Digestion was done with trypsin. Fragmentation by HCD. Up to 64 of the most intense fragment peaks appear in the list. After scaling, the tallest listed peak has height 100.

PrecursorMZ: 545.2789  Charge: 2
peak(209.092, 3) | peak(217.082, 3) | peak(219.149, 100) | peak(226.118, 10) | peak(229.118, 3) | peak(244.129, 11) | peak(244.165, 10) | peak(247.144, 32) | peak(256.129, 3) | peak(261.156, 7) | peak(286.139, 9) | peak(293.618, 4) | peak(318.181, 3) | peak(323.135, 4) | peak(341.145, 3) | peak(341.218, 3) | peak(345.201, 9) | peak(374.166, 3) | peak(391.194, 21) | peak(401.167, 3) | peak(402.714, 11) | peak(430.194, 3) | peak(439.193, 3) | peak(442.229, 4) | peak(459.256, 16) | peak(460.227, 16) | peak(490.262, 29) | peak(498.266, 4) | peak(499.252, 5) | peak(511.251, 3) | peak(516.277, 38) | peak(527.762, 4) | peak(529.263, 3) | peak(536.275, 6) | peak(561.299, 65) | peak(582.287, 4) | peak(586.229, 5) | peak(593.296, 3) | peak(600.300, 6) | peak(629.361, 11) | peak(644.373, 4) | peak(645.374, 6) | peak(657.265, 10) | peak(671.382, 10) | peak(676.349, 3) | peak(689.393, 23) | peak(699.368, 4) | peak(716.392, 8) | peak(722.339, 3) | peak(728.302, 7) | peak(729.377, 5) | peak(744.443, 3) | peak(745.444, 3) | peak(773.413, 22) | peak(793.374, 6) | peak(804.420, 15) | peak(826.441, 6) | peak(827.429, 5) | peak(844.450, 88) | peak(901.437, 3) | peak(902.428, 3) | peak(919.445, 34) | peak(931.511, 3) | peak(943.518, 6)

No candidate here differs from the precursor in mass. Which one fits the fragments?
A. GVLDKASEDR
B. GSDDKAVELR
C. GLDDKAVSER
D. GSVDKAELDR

The answer is C.

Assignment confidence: 99%
Peak identities: b5-H2O 2+ 256.129, b3 286.139, y6 2+ 345.201, y3-NH3 374.166, y3 391.194, b4 401.167, y7 2+ 402.714, int(DDKA) 430.194, y8 2+ 460.227, y4 490.262, b5-H2O 511.251, b5 529.263, p-H2O 2+ 536.275, y5 561.299, b6-H2O 582.287, b6 600.300, y6-H2O 671.382, y6 689.393, b7 699.368, y7 804.420, y8-H2O 901.437, y8-NH3 902.428, y8 919.445